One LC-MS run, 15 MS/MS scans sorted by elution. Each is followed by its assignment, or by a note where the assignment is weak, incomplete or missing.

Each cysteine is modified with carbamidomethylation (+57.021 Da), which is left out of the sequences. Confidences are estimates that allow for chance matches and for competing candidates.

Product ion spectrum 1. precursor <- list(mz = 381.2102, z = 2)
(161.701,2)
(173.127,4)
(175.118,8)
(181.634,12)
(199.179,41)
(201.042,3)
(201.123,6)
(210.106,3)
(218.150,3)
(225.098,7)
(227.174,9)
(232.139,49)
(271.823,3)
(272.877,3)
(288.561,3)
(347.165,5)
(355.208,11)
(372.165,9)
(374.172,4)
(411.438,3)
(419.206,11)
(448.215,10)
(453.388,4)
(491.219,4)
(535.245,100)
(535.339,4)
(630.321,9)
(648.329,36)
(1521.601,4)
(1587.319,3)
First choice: ILSTDGR (confidence 99%)
Molecular formula: C31H56N10O12
Precursor error: -2.7 ppm
Measured neutral mass: 760.406 Da
What each peak is:
| m/z | ion |
|---|---|
| 173.127 | int. LS-28 |
| 175.118 | y1 |
| 199.179 | a2 |
| 201.123 | int. LS |
| 227.174 | b2 |
| 232.139 | y2 |
| 347.165 | y3 |
| 448.215 | y4 |
| 535.245 | y5 |
| 630.321 | y6-18 |
| 648.329 | y6 |

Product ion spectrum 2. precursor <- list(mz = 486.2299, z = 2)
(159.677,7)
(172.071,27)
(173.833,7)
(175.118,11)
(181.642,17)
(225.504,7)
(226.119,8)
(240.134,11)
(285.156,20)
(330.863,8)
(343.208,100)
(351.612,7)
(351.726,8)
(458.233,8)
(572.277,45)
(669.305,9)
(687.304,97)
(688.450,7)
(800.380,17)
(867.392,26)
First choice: NGLDNDPAR (confidence 99%)
Molecular formula: C38H62N14O16
Precursor error: -1.6 ppm
Measured neutral mass: 970.445 Da
What each peak is:
| m/z | ion |
|---|---|
| 172.071 | b2 |
| 175.118 | y1 |
| 285.156 | b3 |
| 343.208 | y3 |
| 458.233 | y4 |
| 572.277 | y5 |
| 687.304 | y6 |
| 800.380 | y7 |

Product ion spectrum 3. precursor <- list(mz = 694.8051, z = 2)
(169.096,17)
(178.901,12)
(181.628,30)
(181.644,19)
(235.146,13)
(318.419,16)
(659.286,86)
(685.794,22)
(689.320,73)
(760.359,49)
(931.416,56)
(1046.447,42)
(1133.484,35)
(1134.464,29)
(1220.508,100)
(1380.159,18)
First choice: APSSDGNAGDDNLR (confidence 99%)
Molecular formula: C53H85N19O25
Precursor error: -0.5 ppm
Measured neutral mass: 1387.596 Da
What each peak is:
| m/z | ion |
|---|---|
| 169.096 | b2 |
| 659.286 | y13^2 |
| 685.794 | p-18^2 |
| 689.320 | y6 |
| 760.359 | y7 |
| 931.416 | y9 |
| 1046.447 | y10 |
| 1133.484 | y11 |
| 1220.508 | y12 |

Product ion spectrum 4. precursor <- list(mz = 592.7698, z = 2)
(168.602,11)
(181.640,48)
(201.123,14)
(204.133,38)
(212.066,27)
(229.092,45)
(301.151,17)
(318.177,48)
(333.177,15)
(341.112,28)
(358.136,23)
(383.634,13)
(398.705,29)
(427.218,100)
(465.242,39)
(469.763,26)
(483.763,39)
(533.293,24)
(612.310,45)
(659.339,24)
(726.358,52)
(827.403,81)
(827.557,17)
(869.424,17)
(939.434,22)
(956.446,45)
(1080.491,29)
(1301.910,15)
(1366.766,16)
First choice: NNETNFFNGK (confidence 99%)
Molecular formula: C51H73N15O18
Precursor error: -0.6 ppm
Measured neutral mass: 1183.525 Da
What each peak is:
| m/z | ion |
|---|---|
| 204.133 | y2 |
| 212.066 | b2-17 |
| 229.092 | b2 |
| 301.151 | y3-17 |
| 318.177 | y3 |
| 341.112 | b3-17 |
| 358.136 | b3 |
| 465.242 | y4 |
| 612.310 | y5 |
| 726.358 | y6 |
| 827.403 | y7 |
| 956.446 | y8 |

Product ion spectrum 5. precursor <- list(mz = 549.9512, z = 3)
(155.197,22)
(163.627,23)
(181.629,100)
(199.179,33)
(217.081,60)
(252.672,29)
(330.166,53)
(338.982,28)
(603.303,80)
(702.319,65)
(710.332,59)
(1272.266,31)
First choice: SEIIPAVVHPDSNNR (confidence 90%)
Molecular formula: C70H114N22O24
Precursor error: -3.6 ppm
Measured neutral mass: 1646.832 Da
What each peak is:
| m/z | ion |
|---|---|
| 217.081 | b2 |
| 330.166 | b3 |
| 603.303 | y11^2 |
| 702.319 | y6 |

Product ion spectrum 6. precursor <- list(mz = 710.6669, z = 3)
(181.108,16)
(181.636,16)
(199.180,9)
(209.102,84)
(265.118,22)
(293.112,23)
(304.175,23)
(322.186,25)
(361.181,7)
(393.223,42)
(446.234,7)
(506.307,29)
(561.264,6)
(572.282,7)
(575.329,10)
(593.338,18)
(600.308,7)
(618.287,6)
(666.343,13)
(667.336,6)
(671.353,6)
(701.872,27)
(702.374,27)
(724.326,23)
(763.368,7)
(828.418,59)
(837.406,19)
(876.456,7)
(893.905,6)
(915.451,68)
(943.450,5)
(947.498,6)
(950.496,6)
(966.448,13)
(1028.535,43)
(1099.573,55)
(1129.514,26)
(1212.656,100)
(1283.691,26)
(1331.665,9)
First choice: PM(+15.99)VNESDGVTHALYPQEAR (confidence 90%)
Molecular formula: C90H140N26O32S
Precursor error: -2.8 ppm
Measured neutral mass: 2128.979 Da
What each peak is:
| m/z | ion |
|---|---|
| 600.308 | y5 |
| 671.353 | y12^2 |
| 763.368 | y6 |
| 876.456 | y7 |
| 893.905 | y16^2 |
| 943.450 | y17^2 |
| 947.498 | y8 |

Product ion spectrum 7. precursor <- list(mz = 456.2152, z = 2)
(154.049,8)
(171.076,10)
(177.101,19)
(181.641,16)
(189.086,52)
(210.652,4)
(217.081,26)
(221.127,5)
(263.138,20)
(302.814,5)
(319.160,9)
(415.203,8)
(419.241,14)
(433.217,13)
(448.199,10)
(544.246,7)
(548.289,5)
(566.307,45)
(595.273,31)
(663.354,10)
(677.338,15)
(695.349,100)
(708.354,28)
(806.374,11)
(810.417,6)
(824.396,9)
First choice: SEEFRPF (confidence 99%)
Molecular formula: C42H58N10O13
Precursor error: -2.9 ppm
Measured neutral mass: 910.416 Da
What each peak is:
| m/z | ion |
|---|---|
| 189.086 | a2 |
| 217.081 | b2 |
| 263.138 | y2 |
| 419.241 | y3 |
| 433.217 | int. EFR |
| 566.307 | y4 |
| 677.338 | y5-18 |
| 695.349 | y5 |
| 806.374 | y6-18 |
| 824.396 | y6 |

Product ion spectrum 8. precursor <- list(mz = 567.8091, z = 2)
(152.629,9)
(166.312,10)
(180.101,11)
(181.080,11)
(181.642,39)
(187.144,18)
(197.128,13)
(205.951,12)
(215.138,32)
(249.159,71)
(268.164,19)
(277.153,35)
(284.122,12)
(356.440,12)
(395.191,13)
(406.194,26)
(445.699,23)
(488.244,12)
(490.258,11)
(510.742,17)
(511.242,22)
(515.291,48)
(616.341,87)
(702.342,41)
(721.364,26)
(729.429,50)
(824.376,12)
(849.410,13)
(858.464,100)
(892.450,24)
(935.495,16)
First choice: YLEITGPVSR (confidence 85%); something else (confidence 15%)
Molecular formula: C51H83N13O16
Precursor error: -3.9 ppm
Measured neutral mass: 1133.604 Da
What each peak is:
| m/z | ion |
|---|---|
| 187.144 | int. IT-28 |
| 197.128 | int. PV |
| 215.138 | int. IT |
| 249.159 | a2 |
| 277.153 | b2 |
| 406.194 | b3 |
| 515.291 | y5 |
| 616.341 | y6 |
| 729.429 | y7 |
| 858.464 | y8 |

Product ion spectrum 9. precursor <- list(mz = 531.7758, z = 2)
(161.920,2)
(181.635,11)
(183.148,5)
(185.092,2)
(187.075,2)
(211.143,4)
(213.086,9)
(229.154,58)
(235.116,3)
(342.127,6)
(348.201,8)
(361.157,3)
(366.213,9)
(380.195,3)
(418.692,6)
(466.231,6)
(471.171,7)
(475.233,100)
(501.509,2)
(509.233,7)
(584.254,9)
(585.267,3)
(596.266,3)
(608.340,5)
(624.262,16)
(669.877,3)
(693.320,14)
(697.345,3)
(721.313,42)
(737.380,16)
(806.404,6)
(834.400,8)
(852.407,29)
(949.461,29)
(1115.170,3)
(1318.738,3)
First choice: IPDEELHPL (confidence 99%)
Molecular formula: C48H75N11O16
Precursor error: -2.1 ppm
Measured neutral mass: 1061.537 Da
What each peak is:
| m/z | ion |
|---|---|
| 183.148 | a2 |
| 185.092 | int. PD-28 |
| 211.143 | b2 |
| 213.086 | int. PD |
| 229.154 | y2 |
| 235.116 | int. HP |
| 342.127 | int. PDE |
| 348.201 | y3-18 |
| 366.213 | y3 |
| 380.195 | int. ELH |
| 466.231 | b8^2 |
| 471.171 | int. PDEE |
| 475.233 | y8^2 |
| 509.233 | int. EELH |
| 584.254 | b5 |
| 608.340 | y5 |
| 697.345 | b6 |
| 721.313 | int. PDEELH |
| 737.380 | y6 |
| 806.404 | a7 |
| 834.400 | b7 |
| 852.407 | y7 |
| 949.461 | y8 |

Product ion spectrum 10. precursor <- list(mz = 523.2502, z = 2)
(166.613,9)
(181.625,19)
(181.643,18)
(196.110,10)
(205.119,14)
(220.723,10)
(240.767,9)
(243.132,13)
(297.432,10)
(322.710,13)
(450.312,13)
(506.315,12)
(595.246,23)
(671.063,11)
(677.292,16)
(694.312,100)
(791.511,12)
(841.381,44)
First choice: DHLDNVFVS (confidence 70%); something else (confidence 30%)
Measured neutral mass: 1044.486 Da
What each peak is:
| m/z | ion |
|---|---|
| 205.119 | y2 |
| 595.246 | b5 |
| 677.292 | b6-17 |
| 694.312 | b6 |
| 841.381 | b7 |

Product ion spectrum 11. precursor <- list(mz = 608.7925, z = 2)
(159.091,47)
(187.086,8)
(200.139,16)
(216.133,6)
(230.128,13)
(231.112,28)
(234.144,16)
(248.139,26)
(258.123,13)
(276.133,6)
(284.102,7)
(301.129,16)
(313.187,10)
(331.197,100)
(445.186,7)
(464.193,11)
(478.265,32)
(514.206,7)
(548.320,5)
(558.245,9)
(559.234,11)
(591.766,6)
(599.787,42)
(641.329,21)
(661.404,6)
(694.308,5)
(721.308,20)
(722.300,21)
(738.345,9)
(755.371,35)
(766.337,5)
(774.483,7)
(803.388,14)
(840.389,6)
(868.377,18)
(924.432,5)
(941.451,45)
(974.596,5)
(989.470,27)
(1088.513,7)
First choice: QFWNYFPSK (confidence 99%)
Molecular formula: C61H77N13O14
Precursor error: -0.7 ppm
Measured neutral mass: 1215.570 Da
What each peak is:
| m/z | ion |
|---|---|
| 159.091 | immonium W |
| 216.133 | y2-18 |
| 234.144 | y2 |
| 248.139 | a2 |
| 258.123 | b2-18 |
| 276.133 | b2 |
| 301.129 | int. WN |
| 313.187 | y3-18 |
| 331.197 | y3 |
| 445.186 | b3-17 |
| 464.193 | int. WNY |
| 478.265 | y4 |
| 558.245 | b4-18 |
| 559.234 | b4-17 |
| 599.787 | p-18^2 |
| 641.329 | y5 |
| 721.308 | b5-18 |
| 738.345 | y6-17 |
| 755.371 | y6 |
| 868.377 | b6-18 |
| 924.432 | y7-17 |
| 941.451 | y7 |
| 1088.513 | y8 |

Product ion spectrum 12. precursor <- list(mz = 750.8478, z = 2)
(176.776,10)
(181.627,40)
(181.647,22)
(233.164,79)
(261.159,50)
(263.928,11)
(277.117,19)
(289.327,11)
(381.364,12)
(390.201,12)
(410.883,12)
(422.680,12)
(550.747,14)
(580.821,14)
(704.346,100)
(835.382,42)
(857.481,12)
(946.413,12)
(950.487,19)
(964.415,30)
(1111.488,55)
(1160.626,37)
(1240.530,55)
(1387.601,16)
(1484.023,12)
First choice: LFEFEMPTETEK (confidence 99%)
Molecular formula: C68H101N13O23S
Precursor error: -2.9 ppm
Measured neutral mass: 1499.681 Da
What each peak is:
| m/z | ion |
|---|---|
| 233.164 | a2 |
| 261.159 | b2 |
| 277.117 | int. FE |
| 390.201 | b3 |
| 704.346 | y6 |
| 835.382 | y7 |
| 946.413 | y8-18 |
| 964.415 | y8 |
| 1111.488 | y9 |
| 1240.530 | y10 |
| 1387.601 | y11 |

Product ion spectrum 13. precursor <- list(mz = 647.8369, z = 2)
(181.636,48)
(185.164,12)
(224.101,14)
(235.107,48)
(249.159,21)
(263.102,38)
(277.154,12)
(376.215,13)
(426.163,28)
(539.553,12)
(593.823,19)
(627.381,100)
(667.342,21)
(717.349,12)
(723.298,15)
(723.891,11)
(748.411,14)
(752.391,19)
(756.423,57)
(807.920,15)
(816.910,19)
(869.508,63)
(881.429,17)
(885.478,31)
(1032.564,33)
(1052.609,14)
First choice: DFYLEPLIER (confidence 85%); something else (confidence 15%)
Molecular formula: C61H91N13O18
Precursor error: -1.0 ppm
Measured neutral mass: 1293.659 Da
What each peak is:
| m/z | ion |
|---|---|
| 235.107 | a2 |
| 249.159 | int. YL-28 |
| 263.102 | b2 |
| 277.154 | int. YL |
| 426.163 | b3 |
| 627.381 | y5 |
| 756.423 | y6 |
| 869.508 | y7 |
| 1032.564 | y8 |

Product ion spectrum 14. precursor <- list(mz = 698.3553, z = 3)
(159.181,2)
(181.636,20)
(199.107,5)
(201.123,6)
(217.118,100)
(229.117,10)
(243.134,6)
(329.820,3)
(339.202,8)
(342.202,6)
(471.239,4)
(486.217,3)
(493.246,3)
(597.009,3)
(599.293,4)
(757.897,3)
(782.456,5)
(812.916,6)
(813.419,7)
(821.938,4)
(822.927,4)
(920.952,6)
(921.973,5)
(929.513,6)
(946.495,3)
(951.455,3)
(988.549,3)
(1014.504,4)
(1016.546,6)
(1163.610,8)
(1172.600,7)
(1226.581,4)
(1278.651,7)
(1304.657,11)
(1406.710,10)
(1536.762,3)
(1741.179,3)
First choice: IDLEQDFSSLRPIQYAPT (confidence 90%)
Molecular formula: C94H145N23O31
Precursor error: -1.7 ppm
Measured neutral mass: 2092.044 Da
What each peak is:
| m/z | ion |
|---|---|
| 199.107 | y2-18 |
| 201.123 | a2 |
| 217.118 | y2 |
| 229.117 | b2 |
| 243.134 | int. LE |
| 339.202 | int. PIQ |
| 342.202 | b3 |
| 471.239 | b4 |
| 486.217 | int. DLEQ |
| 599.293 | b5 |
| 757.897 | b13^2 |
| 812.916 | b14-18^2 |
| 813.419 | b14-17^2 |
| 821.938 | b14^2 |
| 1304.657 | b11 |

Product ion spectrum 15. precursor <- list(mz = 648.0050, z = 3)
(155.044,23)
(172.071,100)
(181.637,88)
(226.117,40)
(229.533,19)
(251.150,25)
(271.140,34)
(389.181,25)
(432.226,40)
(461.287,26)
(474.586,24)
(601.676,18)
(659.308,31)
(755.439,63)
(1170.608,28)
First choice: GNVPQYVIDNSPLLHLY (confidence 90%)
Molecular formula: C90H136N22O26
Precursor error: -3.3 ppm
Measured neutral mass: 1940.993 Da
What each peak is:
| m/z | ion |
|---|---|
| 155.044 | b2-17 |
| 172.071 | b2 |
| 226.117 | int. PQ |
| 251.150 | int. LH |
| 271.140 | b3 |
| 389.181 | int. PQY |
| 432.226 | y3 |
| 461.287 | int. PLLH |
| 659.308 | b6 |
| 755.439 | y6 |

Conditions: This one is from Saccharomyces cerevisiae. Sample details: strain: BY4741; material: isolated vacuoles; genotype: wild type; time: stationary phase. enzyme=trypsin. Mass spectrometer Orbitrap Eclipse, fragmentation HCD.